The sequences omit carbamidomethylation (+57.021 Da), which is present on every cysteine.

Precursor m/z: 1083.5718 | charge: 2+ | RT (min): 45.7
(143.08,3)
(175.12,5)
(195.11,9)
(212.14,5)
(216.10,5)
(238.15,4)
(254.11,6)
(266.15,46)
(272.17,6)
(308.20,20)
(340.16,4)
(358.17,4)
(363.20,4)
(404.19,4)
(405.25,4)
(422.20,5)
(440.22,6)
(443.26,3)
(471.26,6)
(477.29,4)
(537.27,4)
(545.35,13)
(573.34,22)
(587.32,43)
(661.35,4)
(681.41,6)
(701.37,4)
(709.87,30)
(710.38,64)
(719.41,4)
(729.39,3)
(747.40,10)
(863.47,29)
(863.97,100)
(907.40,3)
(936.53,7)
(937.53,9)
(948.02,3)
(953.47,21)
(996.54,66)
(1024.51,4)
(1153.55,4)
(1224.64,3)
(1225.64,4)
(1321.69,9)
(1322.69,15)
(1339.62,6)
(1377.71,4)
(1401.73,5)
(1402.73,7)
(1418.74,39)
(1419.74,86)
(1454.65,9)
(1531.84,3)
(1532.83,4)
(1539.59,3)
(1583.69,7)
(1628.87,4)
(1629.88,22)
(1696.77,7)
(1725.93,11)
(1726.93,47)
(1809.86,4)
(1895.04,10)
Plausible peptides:
1) SSPPAPPLPPGSGSPGTPQ[Deamidated]ALPR, 90%
Error: +8.0 ppm; Measured neutral mass: 2165.129 Da
Annotated peaks: 175.12 -> y1 | 195.11 -> int PP | 254.11 -> b3-H2O | 272.17 -> y2 | 422.20 -> b5-H2O | 440.22 -> b5 | 537.27 -> b6 | 701.37 -> y15-H2O++ | 710.38 -> y15++ | 729.39 -> b8-H2O | 747.40 -> b8 | 863.97 -> y18++ | 937.53 -> y9 | 948.02 -> y20++ | 996.54 -> y21++ | 1225.64 -> y13 | 1322.69 -> y14 | 1401.73 -> y15-H2O | 1402.73 -> y15-NH3 | 1419.74 -> y15 | 1532.83 -> y16 | 1629.88 -> y17 | 1726.93 -> y18 | 1895.04 -> y20

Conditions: Taxonomy: Homo sapiens. Recorded for this sample: clinical group: histologically normal; time: adult; material: CD4+ T cells; extract: basic reversed-phase peptide fractionation; method: basic reversed-phase fractionation, LTQ Orbitrap Elite; fraction: 09. The digestion used trypsin. The method of fragmentation was HCD.